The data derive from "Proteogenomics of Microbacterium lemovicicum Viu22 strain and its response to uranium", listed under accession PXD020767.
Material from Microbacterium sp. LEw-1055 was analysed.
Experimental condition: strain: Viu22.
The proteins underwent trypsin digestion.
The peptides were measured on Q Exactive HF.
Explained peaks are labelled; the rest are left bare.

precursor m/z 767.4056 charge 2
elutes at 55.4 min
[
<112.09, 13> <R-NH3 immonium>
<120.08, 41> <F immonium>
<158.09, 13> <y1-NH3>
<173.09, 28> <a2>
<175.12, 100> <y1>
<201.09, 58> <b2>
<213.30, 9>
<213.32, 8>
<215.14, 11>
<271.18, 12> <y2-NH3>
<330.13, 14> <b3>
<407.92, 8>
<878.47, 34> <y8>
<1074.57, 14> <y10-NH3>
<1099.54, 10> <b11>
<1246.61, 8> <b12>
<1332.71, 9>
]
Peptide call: AEELGRGESVAFLR
Probability correct: 90%
Modified residues: none
Monoisotopic mass: 1532.7947 Da
Cleavages seen: 6 of 13
Precursor neutral mass: 1532.797 Da
Order not fixed by the main ion series: A1-E2, L4-R6, G7-A11